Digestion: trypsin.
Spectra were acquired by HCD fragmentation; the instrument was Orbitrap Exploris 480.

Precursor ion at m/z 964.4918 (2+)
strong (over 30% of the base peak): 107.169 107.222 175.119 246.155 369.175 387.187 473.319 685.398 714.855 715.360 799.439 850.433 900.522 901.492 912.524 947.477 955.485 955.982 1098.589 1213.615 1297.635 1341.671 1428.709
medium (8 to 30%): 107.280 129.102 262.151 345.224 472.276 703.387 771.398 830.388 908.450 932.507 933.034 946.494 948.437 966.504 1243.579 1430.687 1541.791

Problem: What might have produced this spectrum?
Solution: LDGTLSQDGELNPDKVAR
Reliability: secure, 99%

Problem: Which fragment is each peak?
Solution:
175.12  y1
246.16  y2
345.22  y3
369.18  b4-H2O
387.19  b4
473.32  y4
685.40  y6
714.86  y13++
715.36  b7
771.40  y14++
799.44  y7
830.39  b8
850.43  y16++
912.52  y8
955.49  precursor-H2O++
955.98  precursor-NH3++
1098.59  y10
1213.62  y11
1243.58  b12
1341.67  y12
1428.71  y13
1541.79  y14

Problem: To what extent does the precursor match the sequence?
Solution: Calculation gives m/z 964.4896, hence an error of +2.3 ppm.

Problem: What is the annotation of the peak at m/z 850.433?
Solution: Peak at m/z 850.433, assigned y16++: the last 16 residues (GTLSQDGELNPDKVAR), charge 2+.

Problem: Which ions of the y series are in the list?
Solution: y1, y2, y3, y4, y6, y7, y8, y10, y11, y12, y13, y14 and y16.

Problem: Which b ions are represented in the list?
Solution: b4, b7, b8 and b12.